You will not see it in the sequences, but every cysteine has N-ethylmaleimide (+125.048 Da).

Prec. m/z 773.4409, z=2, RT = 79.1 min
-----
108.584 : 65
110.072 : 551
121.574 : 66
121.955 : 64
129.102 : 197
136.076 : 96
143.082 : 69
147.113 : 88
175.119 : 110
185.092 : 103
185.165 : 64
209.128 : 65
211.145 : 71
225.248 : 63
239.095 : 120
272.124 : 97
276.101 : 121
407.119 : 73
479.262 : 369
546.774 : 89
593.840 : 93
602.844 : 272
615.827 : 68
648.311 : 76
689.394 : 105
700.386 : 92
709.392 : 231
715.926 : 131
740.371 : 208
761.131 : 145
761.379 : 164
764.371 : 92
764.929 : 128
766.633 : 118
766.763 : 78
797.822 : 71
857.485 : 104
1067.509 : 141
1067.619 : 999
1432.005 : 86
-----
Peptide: DLLHPLPAEEKRK
Est. probability: 0.99
Mods: none | Elemental formula: C69H116N20O20 | Calculated monoisotopic mass: 1544.8675 Da | Precursor error: -0.1 ppm | Share of listed intensity explained: 54% | Bonds covered: 6 of 12 | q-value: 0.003 | Observed mass: 1544.867 Da
What each peak is:
Imm-H 110.072
y1-H2O 129.102
y1 147.113
int(PL) 211.145
b4 479.262
y10-H2O^2 593.840
y10^2 602.844
b6 689.394
b12^2 700.386
y12^2 715.926
p-NH3^2 764.929
b8 857.485
y9 1067.619

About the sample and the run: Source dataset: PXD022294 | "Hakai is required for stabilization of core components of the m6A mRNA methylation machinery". The sample material stems from Drosophila melanogaster. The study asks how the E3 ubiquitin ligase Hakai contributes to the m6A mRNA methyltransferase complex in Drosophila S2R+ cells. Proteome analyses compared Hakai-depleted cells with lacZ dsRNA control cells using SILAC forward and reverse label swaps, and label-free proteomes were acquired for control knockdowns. Conditions of this sample: strain: S2R+; material: cells; genotype: control knockdown (lacZ dsRNA). Cleavage enzyme: trypsin. The spectra come from Q Exactive Plus, and fragmentation was by HCD.